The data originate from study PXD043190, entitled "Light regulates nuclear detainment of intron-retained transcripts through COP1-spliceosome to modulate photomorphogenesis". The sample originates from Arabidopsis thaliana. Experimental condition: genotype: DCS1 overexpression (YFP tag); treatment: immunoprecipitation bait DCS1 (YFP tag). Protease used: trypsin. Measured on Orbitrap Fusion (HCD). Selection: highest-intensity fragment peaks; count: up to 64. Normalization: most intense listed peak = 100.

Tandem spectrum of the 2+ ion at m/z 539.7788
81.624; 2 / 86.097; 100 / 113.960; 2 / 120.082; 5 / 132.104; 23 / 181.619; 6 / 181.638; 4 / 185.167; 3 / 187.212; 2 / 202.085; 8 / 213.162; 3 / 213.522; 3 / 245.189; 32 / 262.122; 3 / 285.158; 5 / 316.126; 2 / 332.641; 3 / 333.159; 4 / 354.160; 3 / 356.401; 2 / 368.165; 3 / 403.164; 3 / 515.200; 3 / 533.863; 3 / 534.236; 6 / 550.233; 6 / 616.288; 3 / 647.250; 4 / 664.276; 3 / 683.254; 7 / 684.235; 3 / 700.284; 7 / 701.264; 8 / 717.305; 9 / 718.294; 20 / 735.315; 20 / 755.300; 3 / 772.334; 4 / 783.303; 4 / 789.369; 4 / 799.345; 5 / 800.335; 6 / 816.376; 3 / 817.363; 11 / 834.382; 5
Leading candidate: SNSNFNAVIL
Probability: 0.99
Molecular formula: C47H75N13O16 | Monoisotopic mass: 1077.5455 Da | Observed mass: 1077.543 Da | Stretches of unproven order: S1-N2, S3-N4
Ion assignments: 86.097 = L/I immonium | 120.082 = F immonium | 132.104 = y1 | 185.167 = internal-VI-CO | 202.085 = b2 | 213.162 = internal-VI | 245.189 = y2 | 262.122 = internal-NF | 285.158 = internal-NAV | 333.159 = internal-FNA | 403.164 = b4 | 550.233 = b5 | 647.250 = b6-NH3 | 664.276 = b6 | 717.305 = b7-H2O | 718.294 = b7-NH3 | 735.315 = b7 | 816.376 = b8-H2O | 817.363 = b8-NH3 | 834.382 = b8